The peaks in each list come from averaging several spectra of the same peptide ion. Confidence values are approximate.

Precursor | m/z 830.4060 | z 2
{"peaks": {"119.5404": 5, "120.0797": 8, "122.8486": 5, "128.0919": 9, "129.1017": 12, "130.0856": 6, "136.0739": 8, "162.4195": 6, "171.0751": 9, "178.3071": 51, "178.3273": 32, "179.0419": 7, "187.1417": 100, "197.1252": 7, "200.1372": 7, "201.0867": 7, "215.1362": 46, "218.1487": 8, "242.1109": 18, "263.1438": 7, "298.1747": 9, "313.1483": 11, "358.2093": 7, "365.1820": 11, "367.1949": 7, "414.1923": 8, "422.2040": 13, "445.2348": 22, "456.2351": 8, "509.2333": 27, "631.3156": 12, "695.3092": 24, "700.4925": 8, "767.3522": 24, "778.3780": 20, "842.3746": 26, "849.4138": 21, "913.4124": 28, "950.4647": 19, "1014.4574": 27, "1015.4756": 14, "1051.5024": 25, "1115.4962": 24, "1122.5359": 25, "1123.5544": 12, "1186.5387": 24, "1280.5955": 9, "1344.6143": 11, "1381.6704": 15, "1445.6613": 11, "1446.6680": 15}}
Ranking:
1. TITSAATTAFWSGM[+15.9949]AK | near certain
PTMs: oxidation on M14
Chemical formula: C73H114N18O24S
Matched intensity: 75%
Cleavages seen: 12 of 15
Source protein: Elongation factor G (fusA, P0A6M8)
Identified fragments:
- 187.1417: a2
- 215.1362: b2
- 913.4124: y8
- 509.2333: y5
- 1014.4574: y9
- 842.3746: y7
- 1051.5024: y10-64
- 1122.5359: y11-64
- 1115.4962: y10
- 695.3092: y6
- 1186.5387: y11
- 445.2348: y5-64
- 849.4138: y8-64
- 778.3780: y7-64
- 950.4647: y9-64
- 1381.6704: y14-64
- 1446.6680: y14 M+1
- 1015.4756: y9 M+1
- 422.2040: y4
- 1123.5544: y11-64 M+1
- 129.1017: y1-18
- 631.3156: y6-64
- 1445.6613: y14
- 1344.6143: y13
- 365.1820: y3
- 1280.5955: y13-64
- 298.1747: b3-18
- 120.0797: immonium F
- 218.1487: y2
- 456.2351: b5-18
- 358.2093: y4-64
- 197.1252: b2-18
- 200.1372: y2-18
- 130.0856: y1-17

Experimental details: Sample: Escherichia coli. Peptide fragmentation: HCD.